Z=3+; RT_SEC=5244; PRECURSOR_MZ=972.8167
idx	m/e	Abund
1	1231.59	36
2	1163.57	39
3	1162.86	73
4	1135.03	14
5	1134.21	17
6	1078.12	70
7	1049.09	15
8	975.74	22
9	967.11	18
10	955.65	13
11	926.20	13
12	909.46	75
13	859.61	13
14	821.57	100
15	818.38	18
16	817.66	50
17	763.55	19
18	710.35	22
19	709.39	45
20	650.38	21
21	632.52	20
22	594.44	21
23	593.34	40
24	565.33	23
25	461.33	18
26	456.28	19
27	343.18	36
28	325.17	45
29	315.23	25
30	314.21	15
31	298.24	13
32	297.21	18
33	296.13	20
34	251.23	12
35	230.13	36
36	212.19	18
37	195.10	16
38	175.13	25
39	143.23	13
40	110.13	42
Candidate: AASLLHGLGFSNDQLERPVSDFSGGWR
ID confidence: 99%
Chemical formula: C129H194N38O40 | Precursor mass error: -1.1 ppm | Share of listed intensity explained: 55% | Cleavages seen: 13 of 26 | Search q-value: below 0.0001 | Neutral mass: 2915.428 Da | Order not shown by the fragments: S11-D13, Q14-E16, R17-D21, F22-W26
Peak assignments:
m/z 110.13: Imm-H
m/z 143.23: b2
m/z 175.13: y1
m/z 212.19: b3-18
m/z 230.13: b3
m/z 315.23: a4
m/z 325.17: b4-18
m/z 343.18: b4
m/z 456.28: b5
m/z 565.33: a6
m/z 593.34: b6
m/z 632.52: y11^2
m/z 650.38: b7
m/z 709.39: y6
m/z 710.35: y6 isotope
m/z 763.55: b8
m/z 817.66: y14^2
m/z 818.38: b16-18^2
m/z 975.74: y17^2
m/z 1049.09: y18^2
m/z 1134.21: y20^2
m/z 1162.86: y21^2

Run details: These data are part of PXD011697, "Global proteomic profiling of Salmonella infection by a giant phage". Conditions of this sample: organism: Salmonella enterica serovar Typhimurium; material: cells; medium: M9CA medium with glucose. The sample was digested using trypsin. Data acquired on Orbitrap Fusion Lumos. The fragment scans are low resolution (about ±0.5 m/z).